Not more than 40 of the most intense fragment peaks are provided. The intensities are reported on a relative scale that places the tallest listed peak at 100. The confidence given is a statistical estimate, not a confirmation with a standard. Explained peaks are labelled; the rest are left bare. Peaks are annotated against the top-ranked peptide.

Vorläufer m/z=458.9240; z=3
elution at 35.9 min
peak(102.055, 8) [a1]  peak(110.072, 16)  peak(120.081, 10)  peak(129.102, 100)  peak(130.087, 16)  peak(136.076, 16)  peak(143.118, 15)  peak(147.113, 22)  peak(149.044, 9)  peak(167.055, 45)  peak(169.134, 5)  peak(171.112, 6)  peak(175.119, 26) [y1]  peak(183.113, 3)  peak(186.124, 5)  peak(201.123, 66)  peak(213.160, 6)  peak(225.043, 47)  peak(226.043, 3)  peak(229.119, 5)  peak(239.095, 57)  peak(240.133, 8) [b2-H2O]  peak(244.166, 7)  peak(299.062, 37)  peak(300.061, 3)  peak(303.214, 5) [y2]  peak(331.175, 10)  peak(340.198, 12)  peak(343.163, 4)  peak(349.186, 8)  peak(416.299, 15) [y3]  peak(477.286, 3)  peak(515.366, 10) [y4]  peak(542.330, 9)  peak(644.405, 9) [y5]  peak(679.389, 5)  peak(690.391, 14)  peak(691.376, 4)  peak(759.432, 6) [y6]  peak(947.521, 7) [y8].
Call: EKGLSTDEVLKR [90%]
Chemical formula: C58H103N17O21 | Theoretical neutral mass: 1373.7514 Da | Order not fixed by the main ion series: E1-L4, S5-T6

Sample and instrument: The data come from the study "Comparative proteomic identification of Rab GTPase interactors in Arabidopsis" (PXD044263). The sample originates from Arabidopsis thaliana. Liquid-grown seedling roots treated with NAA; DTSSP crosslinking, microsome solubilisation in CHAPS, anti-GFP magnetic bead co-IP; short SDS-PAGE, in-gel trypsin digestion; C18 nanoLC 60 min gradient, Q Exactive HF, top-12 HCD. Conditions of this sample: strain: Col-0; material: roots; treatment: naphthyl acetic acid; dose: 5 µM; time: 3 days after treatment (17 days growth); medium: 0.3x Murashige and Skoog, 1% sucrose, liquid; extract: anti-GFP co-immunoprecipitation of crosslinked microsomes. The sample was digested using trypsin.